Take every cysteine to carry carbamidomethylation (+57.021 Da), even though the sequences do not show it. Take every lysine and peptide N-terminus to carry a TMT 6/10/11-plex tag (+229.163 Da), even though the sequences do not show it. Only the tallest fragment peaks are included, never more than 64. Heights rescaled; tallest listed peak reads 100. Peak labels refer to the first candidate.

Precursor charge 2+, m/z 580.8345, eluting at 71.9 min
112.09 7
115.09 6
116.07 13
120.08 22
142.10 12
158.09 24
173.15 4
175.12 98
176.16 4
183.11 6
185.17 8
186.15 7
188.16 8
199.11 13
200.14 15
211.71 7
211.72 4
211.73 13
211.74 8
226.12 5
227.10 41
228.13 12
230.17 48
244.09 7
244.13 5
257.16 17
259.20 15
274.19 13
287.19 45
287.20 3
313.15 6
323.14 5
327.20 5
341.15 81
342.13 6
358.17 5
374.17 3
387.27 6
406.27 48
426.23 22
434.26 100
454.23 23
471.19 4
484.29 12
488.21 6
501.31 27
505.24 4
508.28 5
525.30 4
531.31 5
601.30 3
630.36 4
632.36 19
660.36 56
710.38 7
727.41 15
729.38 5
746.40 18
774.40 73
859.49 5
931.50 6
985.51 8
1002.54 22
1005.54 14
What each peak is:
112.09 Imm-R-NH3
120.08 Imm-F
158.09 y1-NH3+
175.12 y1+
199.11 internal PE-CO
200.14 internal NI-CO
227.10 internal PE
228.13 internal NI
230.17 intact tag
244.09 internal EN
257.16 y2-NH3+
259.20 a1+
274.19 y2+
287.19 b1+
323.14 internal PEN-H2O
327.20 internal NIV
341.15 internal PEN
374.17 internal FPE
387.27 y3+
406.27 a2+
434.26 b2+
454.23 internal PENI
484.29 y4-NH3+
488.21 internal FPEN
501.31 y4+
531.31 b3+
630.36 y5+
632.36 a4+
660.36 b4+
710.38 y6-NH3+
727.41 y6+
746.40 a5+
774.40 b5+
Proposed peptide: GFPENIVR
Match probability: 99%
Formula: C50[13C]4H86N13[15N]O14
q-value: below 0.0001
Observed mass: 1159.654 Da

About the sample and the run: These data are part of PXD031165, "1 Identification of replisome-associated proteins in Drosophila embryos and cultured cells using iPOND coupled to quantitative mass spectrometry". The sample was taken from Drosophila melanogaster. Sample conditions: material: whole embryos; time: 3-5 h after egg laying (post-MZT); extract: iPOND streptavidin pull-down of EdU-labelled nascent chromatin; multiplexed conditions: EdU pulse and thymidine chase replicates. The proteins underwent trypsin digestion. Fragmentation type: HCD.